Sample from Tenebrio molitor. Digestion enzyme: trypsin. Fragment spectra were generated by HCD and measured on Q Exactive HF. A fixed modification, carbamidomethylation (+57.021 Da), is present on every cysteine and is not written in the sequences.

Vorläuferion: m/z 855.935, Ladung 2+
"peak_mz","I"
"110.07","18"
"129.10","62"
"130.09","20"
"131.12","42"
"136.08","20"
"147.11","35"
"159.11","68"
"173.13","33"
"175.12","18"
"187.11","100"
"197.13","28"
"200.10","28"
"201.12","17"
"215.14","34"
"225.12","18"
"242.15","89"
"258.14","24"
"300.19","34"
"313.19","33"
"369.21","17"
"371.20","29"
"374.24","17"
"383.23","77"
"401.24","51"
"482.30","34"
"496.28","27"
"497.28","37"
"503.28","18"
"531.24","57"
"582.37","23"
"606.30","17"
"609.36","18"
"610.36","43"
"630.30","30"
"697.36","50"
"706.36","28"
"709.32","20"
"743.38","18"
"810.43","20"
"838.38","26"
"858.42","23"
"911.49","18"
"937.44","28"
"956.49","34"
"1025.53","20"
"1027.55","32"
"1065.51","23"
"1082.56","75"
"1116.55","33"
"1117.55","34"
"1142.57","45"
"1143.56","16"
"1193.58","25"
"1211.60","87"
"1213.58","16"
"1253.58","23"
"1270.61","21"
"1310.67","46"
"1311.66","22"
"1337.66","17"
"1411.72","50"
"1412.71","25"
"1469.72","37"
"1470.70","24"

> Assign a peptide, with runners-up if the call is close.
LQAQQDAVNLVCHSK
Conf.: secure

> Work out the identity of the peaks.
147.11 = y1, 371.20 = y3, 531.24 = y4, 630.30 = y5, 743.38 = y6, 956.49 = y8, 1027.55 = y9, 1142.57 = y10, 1270.61 = y11, 1469.72 = y13, 242.15 = b2, 313.19 = b3, 129.10 = y1-H2O, 130.09 = y1-NH3, 1253.58 = y11-NH3, 225.12 = b2-NH3, 110.07 = immonium H

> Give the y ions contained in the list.
y1, y3, y4, y5, y6, y8, y9, y10, y11 and y13.

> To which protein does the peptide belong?
26S proteasome non-ATPase regulatory subunit 4 (GEV33_011546, A0A8J6HAT8), residues 20 to 34.